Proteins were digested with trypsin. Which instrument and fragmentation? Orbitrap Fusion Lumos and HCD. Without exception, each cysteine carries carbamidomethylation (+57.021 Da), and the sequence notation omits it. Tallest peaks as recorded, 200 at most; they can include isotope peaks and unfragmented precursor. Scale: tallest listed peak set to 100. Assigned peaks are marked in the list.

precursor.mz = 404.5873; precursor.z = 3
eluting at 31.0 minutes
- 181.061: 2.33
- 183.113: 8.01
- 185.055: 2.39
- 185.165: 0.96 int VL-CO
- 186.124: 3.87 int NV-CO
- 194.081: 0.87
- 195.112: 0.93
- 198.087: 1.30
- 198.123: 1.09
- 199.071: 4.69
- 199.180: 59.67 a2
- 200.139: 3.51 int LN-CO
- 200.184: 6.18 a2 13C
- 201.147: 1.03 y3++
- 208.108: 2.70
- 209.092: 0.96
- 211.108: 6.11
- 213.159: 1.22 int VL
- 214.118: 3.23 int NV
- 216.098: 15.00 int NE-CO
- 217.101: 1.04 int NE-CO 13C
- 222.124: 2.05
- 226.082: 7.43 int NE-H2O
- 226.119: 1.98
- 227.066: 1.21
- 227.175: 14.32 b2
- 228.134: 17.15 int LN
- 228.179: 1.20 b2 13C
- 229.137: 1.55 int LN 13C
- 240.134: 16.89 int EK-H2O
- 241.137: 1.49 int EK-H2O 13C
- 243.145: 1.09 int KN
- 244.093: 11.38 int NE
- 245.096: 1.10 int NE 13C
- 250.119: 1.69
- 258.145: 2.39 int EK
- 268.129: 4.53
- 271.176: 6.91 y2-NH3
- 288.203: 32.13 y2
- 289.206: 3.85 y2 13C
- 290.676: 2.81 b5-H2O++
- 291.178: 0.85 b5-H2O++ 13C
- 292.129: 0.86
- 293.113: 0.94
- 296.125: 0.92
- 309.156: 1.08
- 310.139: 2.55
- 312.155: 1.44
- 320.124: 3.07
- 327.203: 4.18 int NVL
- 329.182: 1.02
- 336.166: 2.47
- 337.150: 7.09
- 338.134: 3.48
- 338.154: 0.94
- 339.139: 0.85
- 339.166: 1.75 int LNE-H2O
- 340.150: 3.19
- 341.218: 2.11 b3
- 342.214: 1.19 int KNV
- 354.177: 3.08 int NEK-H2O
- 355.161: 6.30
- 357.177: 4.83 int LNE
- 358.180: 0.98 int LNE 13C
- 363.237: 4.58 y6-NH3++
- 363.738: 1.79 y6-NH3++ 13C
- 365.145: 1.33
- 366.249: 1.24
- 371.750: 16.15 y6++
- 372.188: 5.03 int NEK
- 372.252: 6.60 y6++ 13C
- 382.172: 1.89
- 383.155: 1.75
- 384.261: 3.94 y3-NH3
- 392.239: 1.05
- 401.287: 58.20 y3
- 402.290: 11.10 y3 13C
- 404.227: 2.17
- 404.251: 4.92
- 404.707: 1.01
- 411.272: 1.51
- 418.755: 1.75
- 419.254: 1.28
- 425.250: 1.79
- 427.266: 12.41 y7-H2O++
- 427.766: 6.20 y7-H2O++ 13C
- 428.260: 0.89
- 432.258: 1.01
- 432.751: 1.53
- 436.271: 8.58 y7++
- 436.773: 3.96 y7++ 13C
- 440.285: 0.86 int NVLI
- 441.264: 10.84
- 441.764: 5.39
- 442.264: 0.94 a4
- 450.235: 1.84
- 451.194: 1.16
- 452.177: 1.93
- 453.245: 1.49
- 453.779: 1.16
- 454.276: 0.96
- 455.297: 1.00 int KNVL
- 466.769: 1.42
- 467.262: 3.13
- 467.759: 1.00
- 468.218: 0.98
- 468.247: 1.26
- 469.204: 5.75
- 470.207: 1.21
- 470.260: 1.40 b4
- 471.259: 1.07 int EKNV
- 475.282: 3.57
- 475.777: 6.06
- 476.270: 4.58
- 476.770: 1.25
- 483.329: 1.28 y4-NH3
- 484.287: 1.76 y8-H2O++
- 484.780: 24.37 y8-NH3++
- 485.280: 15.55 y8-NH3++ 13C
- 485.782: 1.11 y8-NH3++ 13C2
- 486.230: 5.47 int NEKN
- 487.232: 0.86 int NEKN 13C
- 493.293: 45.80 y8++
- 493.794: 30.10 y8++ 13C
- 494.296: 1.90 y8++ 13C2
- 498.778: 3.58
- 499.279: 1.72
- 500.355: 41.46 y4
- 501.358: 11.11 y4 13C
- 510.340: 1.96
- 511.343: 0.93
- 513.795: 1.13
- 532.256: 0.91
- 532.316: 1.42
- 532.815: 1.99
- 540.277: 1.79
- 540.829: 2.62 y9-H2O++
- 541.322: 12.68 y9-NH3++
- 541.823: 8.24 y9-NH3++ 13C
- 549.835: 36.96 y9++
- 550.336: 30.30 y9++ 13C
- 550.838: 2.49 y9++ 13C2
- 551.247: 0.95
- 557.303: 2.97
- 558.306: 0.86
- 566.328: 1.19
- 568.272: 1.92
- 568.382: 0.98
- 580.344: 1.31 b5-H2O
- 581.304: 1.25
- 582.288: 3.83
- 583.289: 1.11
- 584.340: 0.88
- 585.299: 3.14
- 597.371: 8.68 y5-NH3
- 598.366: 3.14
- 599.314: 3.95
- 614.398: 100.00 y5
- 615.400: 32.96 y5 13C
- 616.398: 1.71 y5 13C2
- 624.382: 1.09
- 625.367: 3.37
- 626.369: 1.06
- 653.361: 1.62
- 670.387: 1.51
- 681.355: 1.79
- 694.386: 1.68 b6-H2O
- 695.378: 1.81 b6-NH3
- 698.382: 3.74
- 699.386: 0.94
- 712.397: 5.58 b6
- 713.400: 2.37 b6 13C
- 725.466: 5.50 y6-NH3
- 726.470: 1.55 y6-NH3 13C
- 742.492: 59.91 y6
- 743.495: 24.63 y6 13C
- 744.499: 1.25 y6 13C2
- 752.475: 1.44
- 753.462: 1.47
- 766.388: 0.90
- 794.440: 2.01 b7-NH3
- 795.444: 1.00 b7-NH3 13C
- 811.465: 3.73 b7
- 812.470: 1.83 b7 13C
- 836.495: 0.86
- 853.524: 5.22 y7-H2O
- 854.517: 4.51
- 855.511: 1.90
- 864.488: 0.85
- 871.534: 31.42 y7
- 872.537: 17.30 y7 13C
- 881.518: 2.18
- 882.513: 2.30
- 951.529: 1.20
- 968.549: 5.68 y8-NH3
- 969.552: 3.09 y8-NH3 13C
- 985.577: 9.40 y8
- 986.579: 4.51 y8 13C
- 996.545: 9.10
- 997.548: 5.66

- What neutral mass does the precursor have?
  1210.740 Da = 3 × (m/z − 1.00728).

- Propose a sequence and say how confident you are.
  ILNEKNVLIR
Estimated probability: 0.99

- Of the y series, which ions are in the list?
  y2, y3, y4, y5, y6, y7, y8 and y9.